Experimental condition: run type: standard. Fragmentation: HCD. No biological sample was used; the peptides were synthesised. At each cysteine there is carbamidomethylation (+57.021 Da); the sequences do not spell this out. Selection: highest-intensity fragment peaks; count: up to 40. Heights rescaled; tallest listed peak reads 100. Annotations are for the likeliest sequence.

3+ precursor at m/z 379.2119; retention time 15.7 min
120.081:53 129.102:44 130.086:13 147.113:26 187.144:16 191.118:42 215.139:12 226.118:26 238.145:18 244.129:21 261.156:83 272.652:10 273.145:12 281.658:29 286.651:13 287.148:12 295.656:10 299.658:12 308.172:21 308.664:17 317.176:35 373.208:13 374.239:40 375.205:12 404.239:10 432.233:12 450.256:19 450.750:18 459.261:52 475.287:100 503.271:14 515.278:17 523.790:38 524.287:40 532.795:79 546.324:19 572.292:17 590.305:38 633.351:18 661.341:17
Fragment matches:
475.287 y4
261.156 y2
532.795 y9^2+
120.081 F immonium
459.261 y8^2+
129.102 y1-18
191.118 a2
524.287 y9-17^2+
374.239 y3
523.790 y9-18^2+
590.305 b5
147.113 y1
244.129 y2-17
450.256 y8-18^2+
546.324 y5
633.351 y6
238.145 y4^2+
450.750 y8-17^2+
661.341 b6
572.292 b5-18
187.144 int(TL-28)
503.271 b4
130.086 y1-17
286.651 b5-18^2+
373.208 p-18^3+
432.233 int(FRQ)
215.139 int(TL)
295.656 b5^2+
Top candidate: AFRQSATLNK
Est. probability: 99%
Runners-up: none close
PTMs: none
Elemental formula: C49H82N16O15
Explained intensity: 81%
Neutral mass: 1134.614 Da